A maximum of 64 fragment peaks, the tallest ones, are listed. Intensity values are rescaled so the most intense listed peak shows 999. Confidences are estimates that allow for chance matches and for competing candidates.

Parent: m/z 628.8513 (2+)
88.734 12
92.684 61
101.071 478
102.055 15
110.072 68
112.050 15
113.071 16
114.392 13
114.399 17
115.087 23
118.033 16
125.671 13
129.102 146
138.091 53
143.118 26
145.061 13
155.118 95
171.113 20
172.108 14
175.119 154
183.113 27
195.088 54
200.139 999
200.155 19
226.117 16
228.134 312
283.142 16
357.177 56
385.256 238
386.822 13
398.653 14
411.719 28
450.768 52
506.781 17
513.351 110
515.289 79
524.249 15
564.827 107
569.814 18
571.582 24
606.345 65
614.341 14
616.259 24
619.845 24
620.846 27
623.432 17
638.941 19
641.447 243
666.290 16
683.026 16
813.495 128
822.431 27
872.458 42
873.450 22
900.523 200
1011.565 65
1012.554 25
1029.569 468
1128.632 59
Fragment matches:
| m/z | ion |
|---|---|
| 175.12 | y1 +R |
| 385.26 | y3 +PL |
| 513.35 | y4 +K |
| 641.45 | y5 +K |
| 813.50 | y7 +GD |
| 900.52 | y8 +S |
| 450.77 | y8++ |
| 1029.57 | y9 +E |
| 515.29 | y9++ |
| 1128.63 | y10 +V |
| 564.83 | y10++ |
| 228.13 | b2 +[+57.0215]-AV |
| 357.18 | b3 +E |
| 616.26 | b6 +SGD |
| 1011.57 | y9-H2O |
| 101.07 | a1 |
| 200.14 | a2 |
| 619.85 | precursor-H2O++ |
| 145.06 | int. SG |
| 102.06 | E immonium |
Candidates:
#1 [+57.0215]-AVESGDKKPLR | 0.70
Precursor neutral mass: 1255.688 Da

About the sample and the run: Sample details: method: data-dependent acquisition. The proteins underwent trypsin digestion. The experiment used HCD for fragmentation.